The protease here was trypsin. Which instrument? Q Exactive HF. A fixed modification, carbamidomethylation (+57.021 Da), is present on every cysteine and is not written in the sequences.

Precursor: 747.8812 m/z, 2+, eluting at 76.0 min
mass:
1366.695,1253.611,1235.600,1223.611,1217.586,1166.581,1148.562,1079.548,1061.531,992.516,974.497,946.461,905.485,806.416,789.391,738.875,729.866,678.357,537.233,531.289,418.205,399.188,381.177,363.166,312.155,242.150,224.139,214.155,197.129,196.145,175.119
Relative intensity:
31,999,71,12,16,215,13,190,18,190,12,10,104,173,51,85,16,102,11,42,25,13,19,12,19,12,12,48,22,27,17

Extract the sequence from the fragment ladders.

Given a precursor m/z of 747.8812 and a charge of 2+, the neutral mass equals 1493.748 Da.

Take water plus a proton (19.018) as the start and read the y series from the C-terminus:
y1 175.119: +156.101 = R
y3 418.205: +243.086 = perhaps D + Q, or E + N, or G + W (order unknown)
y4 531.289: +113.084 = L/I
y5 678.357: +147.068 = F
y6 806.416: +128.059 = Q
y7 905.485: +99.069 = V
y8 992.516: +87.031 = S
y9 1079.548: +87.032 = S
y10 1166.581: +87.033 = S
y11 1253.611: +87.030 = S
y12 1366.695: +113.084 = L/I
Last y -> MH+ (whole peptide): 128.06 = Q

Combined: QLSSSSVQFL(243.086 Da)R. These steps give only the mass of each gap. Any L could be I.

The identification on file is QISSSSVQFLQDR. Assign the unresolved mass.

QD weighs 243.086, for the gap of 243.086.
Calculated mass 1493.747 Da; observed 1493.748 Da.

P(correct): 0.99
Assigned peaks: 175.119 [y1] | 418.205 [y3] | 531.289 [y4] | 678.357 [y5] | 806.416 [y6] | 905.485 [y7] | 992.516 [y8] | 1079.548 [y9] | 1166.581 [y10] | 1253.611 [y11] | 1366.695 [y12] | 242.150 [b2] | 789.391 [y6-NH3] | 974.497 [y8-H2O] | 1061.531 [y9-H2O] | 1148.562 [y10-H2O] | 1235.600 [y11-H2O] | 224.139 [b2-H2O] | 312.155 [b3-NH3] | 399.188 [b4-NH3] | 946.461 [b9-H2O] | 214.155 [a2] | 738.875 [precursor-H2O 2+]